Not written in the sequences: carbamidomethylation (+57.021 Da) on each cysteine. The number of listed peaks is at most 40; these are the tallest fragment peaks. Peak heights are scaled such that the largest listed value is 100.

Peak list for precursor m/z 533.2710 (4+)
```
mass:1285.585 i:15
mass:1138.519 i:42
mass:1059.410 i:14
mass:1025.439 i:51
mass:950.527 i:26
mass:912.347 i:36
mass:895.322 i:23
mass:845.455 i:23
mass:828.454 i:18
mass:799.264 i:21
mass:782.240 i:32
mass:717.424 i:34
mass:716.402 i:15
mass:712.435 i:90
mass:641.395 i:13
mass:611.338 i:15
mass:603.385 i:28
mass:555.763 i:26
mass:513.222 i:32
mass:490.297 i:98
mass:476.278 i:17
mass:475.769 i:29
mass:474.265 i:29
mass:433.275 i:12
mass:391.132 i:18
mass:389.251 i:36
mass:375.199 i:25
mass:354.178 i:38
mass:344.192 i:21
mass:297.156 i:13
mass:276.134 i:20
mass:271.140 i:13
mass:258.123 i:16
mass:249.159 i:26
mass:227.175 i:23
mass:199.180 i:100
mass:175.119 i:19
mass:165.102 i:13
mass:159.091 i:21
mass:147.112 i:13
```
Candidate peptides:
1. LLQEEHCDIFQNLTK(gg)K - 0.98
Modified residues: a diglycine remnant of ubiquitin on K15; Elemental formula: C92H148N26O30S; Calculated mass: 2129.0575 Da; Protein match: Phosphodiesterase (Pde4b, B1AWC9); Location: 486-501; Taxon: Mus musculus; Observed mass: 2129.055 Da; Residues whose order the peaks leave open: Q3-D8
Peaks accounted for:
- y1, 147.112
- a2, 199.180
- b2, 227.175
- internal FQ, 276.134
- internal TK(gg), 344.192
- y2, 389.251
- y3, 490.297
- b8^2, 513.222
- y4, 603.385
- y5, 717.424
- y6-NH3, 828.454
- b8, 1025.439
- b9, 1138.519
- b10, 1285.585

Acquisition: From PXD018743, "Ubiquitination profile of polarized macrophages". Organism(s): Mus musculus. Sample details: material: macrophages; treatment: lipopolysaccharide; extract: K-ε-GG ubiquitin remnant peptide enrichment. Enzyme: trypsin. Fragmentation: HCD; instrument: Q Exactive.